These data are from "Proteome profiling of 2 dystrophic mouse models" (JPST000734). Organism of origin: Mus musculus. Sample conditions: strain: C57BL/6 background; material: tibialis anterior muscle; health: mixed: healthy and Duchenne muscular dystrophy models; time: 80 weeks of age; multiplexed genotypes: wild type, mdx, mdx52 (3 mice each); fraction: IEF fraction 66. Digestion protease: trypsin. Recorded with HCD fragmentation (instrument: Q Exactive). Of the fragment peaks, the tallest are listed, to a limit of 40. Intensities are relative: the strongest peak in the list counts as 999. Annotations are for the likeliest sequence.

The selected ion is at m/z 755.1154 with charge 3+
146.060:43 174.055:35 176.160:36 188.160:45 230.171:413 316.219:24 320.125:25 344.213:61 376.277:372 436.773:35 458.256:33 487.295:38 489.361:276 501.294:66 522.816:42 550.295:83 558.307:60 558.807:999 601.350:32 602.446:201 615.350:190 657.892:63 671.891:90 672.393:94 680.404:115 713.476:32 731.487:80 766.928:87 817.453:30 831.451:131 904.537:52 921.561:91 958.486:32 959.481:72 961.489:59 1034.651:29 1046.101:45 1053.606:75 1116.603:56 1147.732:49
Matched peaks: 376.28: y1, 489.36: y2, 602.45: y3, 731.49: y4, 921.56: y5, 1034.65: y6, 1147.73: y7, 344.21: b1, 458.26: b2, 436.77: b4^2, 501.29: b5^2, 1116.60: b6, 558.81: b6^2, 615.35: b7^2, 671.89: b8^2, 766.93: b9^2, 831.45: b10^2, 713.48: y4-H2O, 904.54: y5-NH3, 550.30: b6-NH3^2, 316.22: a1, 320.13: W[Trp->Kynurenin]E internal, 230.17: intact tag, 672.39: b8^2 isotope
Possible identities: {"[TMT6plex]-NNGK[TMT6plex]EDLIW[Trp->Kynurenin]EILK[TMT6plex]": "fairly confident"}
Mods: a TMT 6/10/11-plex tag on the N-terminus, a TMT 6/10/11-plex tag on K4, oxidation to kynurenine on W9 and a TMT 6/10/11-plex tag on K13
Elemental formula: C94[13C]12H174N21[15N]3O29
Precursor mass error: +2.3 ppm
Share of listed intensity explained: 81%
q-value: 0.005
Protein: Serotransferrin (Tf, Q921I1)
Order not fixed by the main ion series: G3-K4